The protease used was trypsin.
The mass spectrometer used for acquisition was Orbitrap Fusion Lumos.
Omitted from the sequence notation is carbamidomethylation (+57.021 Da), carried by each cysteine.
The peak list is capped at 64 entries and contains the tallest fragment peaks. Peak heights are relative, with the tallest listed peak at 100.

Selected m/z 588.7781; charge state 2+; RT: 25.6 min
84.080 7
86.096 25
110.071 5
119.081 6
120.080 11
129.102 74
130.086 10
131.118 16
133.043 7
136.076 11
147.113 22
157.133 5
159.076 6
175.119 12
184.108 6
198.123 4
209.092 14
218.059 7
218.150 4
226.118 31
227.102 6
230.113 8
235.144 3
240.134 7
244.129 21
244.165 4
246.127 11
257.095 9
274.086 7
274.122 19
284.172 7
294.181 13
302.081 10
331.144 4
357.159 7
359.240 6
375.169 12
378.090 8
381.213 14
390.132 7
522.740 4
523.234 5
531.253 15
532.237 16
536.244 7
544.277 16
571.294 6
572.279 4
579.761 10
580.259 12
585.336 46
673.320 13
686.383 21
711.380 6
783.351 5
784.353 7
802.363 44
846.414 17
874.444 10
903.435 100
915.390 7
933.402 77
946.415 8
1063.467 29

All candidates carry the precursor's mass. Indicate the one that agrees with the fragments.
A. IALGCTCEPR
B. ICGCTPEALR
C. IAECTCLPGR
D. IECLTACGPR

The answer is B, ICGCTPEALR. How many b and y ions does each candidate match? 3 for A, 10 for B, 3 for C and 3 for D.

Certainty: confident, 99%
Ions assigned: 175.12 = y1 +R | 359.24 = y3 +AL | 585.34 = y5 +PE | 686.38 = y6 +T | 846.41 = y7 +C | 903.44 = y8 +G | 1063.47 = y9 +C | 532.24 = y9²⁺ | 274.12 = b2 +IC | 331.14 = b3 +G | 523.23 = y9-H2O²⁺ | 246.13 = a2 | 378.09 = internal CGC | 86.10 = imm(L/I) | 133.04 = imm(C(cam))